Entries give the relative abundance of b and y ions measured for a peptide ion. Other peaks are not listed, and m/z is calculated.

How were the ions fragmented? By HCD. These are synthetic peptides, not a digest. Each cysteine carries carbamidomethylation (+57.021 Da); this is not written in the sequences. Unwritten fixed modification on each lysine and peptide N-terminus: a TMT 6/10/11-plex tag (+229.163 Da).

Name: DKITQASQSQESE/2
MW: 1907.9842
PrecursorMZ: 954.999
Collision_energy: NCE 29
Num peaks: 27
148.060 8 y1
235.092 13 y2
345.197 42 b1
364.135 8 y3
492.194 7 y4
558.345 31 b6++
579.226 8 y5
601.861 28 b7++
665.890 59 b8++
702.455 12 b2
707.284 3 y6
709.406 48 b9++
773.435 61 b10++
794.316 4 y7
815.539 15 b3
837.957 100 b11++
865.353 2 y8
881.473 34 b12++
916.587 12 b4
1044.645 18 b5
1094.460 2 y10
1115.682 18 b6
1202.714 12 b7
1330.773 13 b8
1417.805 6 b9
1545.864 2 b10
1564.802 4 y12

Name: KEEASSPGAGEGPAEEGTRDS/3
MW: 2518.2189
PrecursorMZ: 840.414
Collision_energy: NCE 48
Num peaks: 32
106.050 1 y1
294.218 13 b1++
358.739 41 b2++
377.178 6 y3
423.260 100 b3++
458.779 42 b4++
478.226 5 y4
502.295 49 b5++
535.247 57 y5
545.811 37 b6++
587.428 30 b1
622.848 40 b8++
658.367 10 b9++
664.290 37 y6
686.877 9 b10++
716.471 22 b2
751.399 3 b11++
779.909 6 b12++
793.332 19 y7
828.436 3 b13++
845.513 33 b3
864.369 20 y8
916.550 22 b4
961.422 18 y9
1003.582 17 b5
1018.444 36 y10
1090.615 12 b6
1147.486 5 y11
1204.508 12 y12
1275.545 5 y13
1332.566 8 y14
1429.619 8 y15

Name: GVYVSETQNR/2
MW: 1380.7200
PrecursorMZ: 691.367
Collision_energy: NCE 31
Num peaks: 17
175.119 44 y1
287.192 31 b1
289.162 9 y2
386.260 47 b2
518.268 53 y4
549.323 56 b3
647.311 7 y5
648.392 77 b4
734.343 41 y6
735.424 40 b5
833.411 35 y7
864.466 91 b6
965.514 51 b7
996.474 100 y8
1093.573 31 b8
1095.543 25 y9
1207.616 41 b9

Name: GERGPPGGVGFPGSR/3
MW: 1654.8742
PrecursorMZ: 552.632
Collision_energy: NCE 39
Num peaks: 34
175.119 47 y1
262.151 4 y2
282.150 2 y5++
286.671 37 b3++
315.182 18 b4++
319.172 5 y3
363.708 6 b5++
412.235 3 b6++
416.225 57 y4
440.746 5 b7++
465.743 7 y10++
469.256 16 b8++
514.270 19 y11++
518.790 13 b9++
542.780 2 y12++
547.301 100 b10++
563.294 8 y5
572.335 5 b3
620.315 47 y6
620.835 87 b11++
629.357 4 b4
669.362 5 b12++
685.352 1 y14++
697.873 23 b13++
719.383 9 y7
741.389 20 b14++
776.405 12 y8
833.426 23 y9
930.479 35 y10
937.505 2 b8
1027.532 9 y11
1084.553 10 y12
1093.595 6 b10
1240.655 3 y13

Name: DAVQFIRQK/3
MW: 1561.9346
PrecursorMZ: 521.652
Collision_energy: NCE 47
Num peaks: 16
330.721 4 y3++
345.197 58 b1
376.276 40 y1
387.263 3 y4++
416.234 100 b2
460.798 4 y5++
504.334 35 y2
515.303 88 b3
524.827 2 y6++
530.311 6 b7++
574.361 4 y7++
594.340 1 b8++
609.880 14 y8++
643.361 75 b4
660.435 2 y3
790.430 20 b5